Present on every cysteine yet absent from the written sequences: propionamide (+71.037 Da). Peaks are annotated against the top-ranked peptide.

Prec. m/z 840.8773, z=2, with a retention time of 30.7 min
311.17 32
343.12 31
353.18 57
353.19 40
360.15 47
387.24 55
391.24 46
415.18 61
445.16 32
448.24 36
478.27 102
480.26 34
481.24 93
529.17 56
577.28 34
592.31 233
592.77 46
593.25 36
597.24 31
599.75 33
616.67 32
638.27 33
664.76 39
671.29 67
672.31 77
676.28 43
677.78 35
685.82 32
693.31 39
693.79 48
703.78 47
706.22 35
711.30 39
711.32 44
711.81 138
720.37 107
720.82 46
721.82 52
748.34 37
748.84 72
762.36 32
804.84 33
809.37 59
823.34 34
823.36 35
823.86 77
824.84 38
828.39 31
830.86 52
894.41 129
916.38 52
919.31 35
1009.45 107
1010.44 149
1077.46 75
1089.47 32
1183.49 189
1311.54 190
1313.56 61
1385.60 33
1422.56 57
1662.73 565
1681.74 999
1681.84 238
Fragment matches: 391.24: y3, 478.27: y4, 592.31: y5, 720.37: y6, 894.41: y7, 1009.45: y8, 1183.49: y9, 1311.54: y10, 672.31: b5, 1422.56: y11-NH3, 711.30: y11-H2O++, 711.81: y11-NH3++, 353.18: b3-NH3, 480.26: b4-H2O, 481.24: b4-NH3, 1385.60: b11-H2O
Proposed sequence: QLQQCDCQNSLMK
Posterior probability: 0.99
Modified residues: only the fixed ones
Precursor error: -1.7 ppm
Backbone bonds with an ion: 8 of 12
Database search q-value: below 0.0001
Protein: Dedicator of cytokinesis protein 10 (DOCK10, Q96BY6)
Species: Homo sapiens
Observed mass: 1679.740 Da
Looks chimeric with: TPDTSTYCYETAEK [z=2] - 415.18: b4, 448.24: y4, 577.28: y5, 1077.46: y8

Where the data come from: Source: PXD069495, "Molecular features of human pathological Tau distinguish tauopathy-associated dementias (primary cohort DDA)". Species: Homo sapiens. Cortex homogenised, sarkosyl-insoluble fraction isolated by ultracentrifugation, FASP trypsin digestion with acrylamide alkylation, C18 desalting; nanoElute C18 90 min gradient on timsTOF Pro in DDA-PASEF mode. Recorded for this sample: material: cerebral cortex; clinical group: chronic traumatic encephalopathy; extract: sarkosyl-insoluble fraction. Peptides were produced with trypsin as the protease. The mass spectrometer used for acquisition was timsTOF Pro.